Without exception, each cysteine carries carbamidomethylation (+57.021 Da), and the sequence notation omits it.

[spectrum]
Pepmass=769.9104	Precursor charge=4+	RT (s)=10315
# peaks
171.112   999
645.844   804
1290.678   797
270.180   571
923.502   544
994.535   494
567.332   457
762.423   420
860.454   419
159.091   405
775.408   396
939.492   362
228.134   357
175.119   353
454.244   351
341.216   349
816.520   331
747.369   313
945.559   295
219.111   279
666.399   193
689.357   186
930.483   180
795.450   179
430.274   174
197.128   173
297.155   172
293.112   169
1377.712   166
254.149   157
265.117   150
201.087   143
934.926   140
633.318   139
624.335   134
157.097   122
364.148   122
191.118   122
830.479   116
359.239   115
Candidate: AVVAYEPVWAIGTGLTASPAQAQEVHAAIR
Conf.: firm
Modifications: none
Formula: C139H218N38O41
Precursor error: -0.5 ppm
Matched intensity: 76%
Bond coverage: 17 of 29
Taxon: Pseudomonas aeruginosa
Observed mass: 3075.612 Da
Residues whose order the peaks leave open: A1-V2, Y5-E6, P7-I11, G12-T13, G14-L15, T16-A17, P19-Q21, A28-I29
What each peak is: 159.091 = imm. W; 171.112 = b2; 175.119 = y1; 197.128 = int. PV; 265.117 = int. YE-28; 270.180 = b3; 293.112 = int. YE; 297.155 = int. PAQ; 341.216 = b4; 359.239 = y3; 364.148 = int. AYE; 430.274 = y4; 454.244 = int. PVWA; 567.332 = y5; 633.318 = b6; 645.844 = y12^2; 666.399 = y6; 689.357 = y13^2; 775.408 = y15^2; 795.450 = y7; 860.454 = y17^2; 923.502 = y8; 930.483 = y19-18^2; 939.492 = y19^2; 994.535 = y9; 1290.678 = y12; 1377.712 = y13

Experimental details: Source species: Pseudomonas aeruginosa PAO1. Conditions of this sample: material: cells; medium: M9 minimal medium; time: 16 h (mid-log phase). The protease used was trypsin. MS used: Q Exactive.